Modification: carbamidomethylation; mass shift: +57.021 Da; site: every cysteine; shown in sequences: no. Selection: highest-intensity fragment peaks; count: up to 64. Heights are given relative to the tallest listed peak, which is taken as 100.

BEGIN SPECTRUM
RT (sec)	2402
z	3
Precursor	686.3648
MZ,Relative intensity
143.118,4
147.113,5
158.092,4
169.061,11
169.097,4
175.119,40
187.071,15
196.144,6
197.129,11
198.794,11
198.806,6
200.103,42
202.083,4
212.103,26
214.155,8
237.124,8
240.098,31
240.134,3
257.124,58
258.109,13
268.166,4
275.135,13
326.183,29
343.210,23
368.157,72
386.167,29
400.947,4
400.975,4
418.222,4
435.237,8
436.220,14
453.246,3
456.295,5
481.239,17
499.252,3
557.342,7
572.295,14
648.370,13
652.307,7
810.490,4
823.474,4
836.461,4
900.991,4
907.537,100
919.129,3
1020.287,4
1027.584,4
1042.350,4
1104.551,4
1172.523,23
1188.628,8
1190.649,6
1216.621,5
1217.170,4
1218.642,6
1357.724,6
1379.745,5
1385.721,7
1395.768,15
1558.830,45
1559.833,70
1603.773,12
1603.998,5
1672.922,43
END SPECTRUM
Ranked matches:
1) EGAQIYTSGSRPGPVTIPAR	0.99
Mods: none | Chemical formula: C89H145N27O29 | Theoretical neutral mass: 2056.0702 Da | Bond coverage: 11 of 19 | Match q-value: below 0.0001 | Source protein: DH domain-containing protein (A0A3Q0KRP4)
Identified fragments: 158.092 -> y1-NH3, 169.061 -> b2-H2O, 169.097 -> int. PA, 175.119 -> y1, 187.071 -> b2, 197.129 -> int. PV, 200.103 -> int. AQ, 240.098 -> b3-H2O, 257.124 -> int. GAQ, 258.109 -> b3, 326.183 -> y3-NH3, 343.210 -> y3, 368.157 -> b4-H2O, 386.167 -> b4, 456.295 -> y4, 481.239 -> b5-H2O, 499.252 -> b5, 557.342 -> y5, 810.490 -> y8, 836.461 -> y16(2+), 907.537 -> y9, 1395.768 -> y14, 1558.830 -> y15, 1559.833 -> y15 isotope

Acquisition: Organism of origin: Schistosoma mansoni. The sample: material: esophageal fragment; time: adult, 45 days after mouse infection. The protein sample was treated with trypsin for digestion.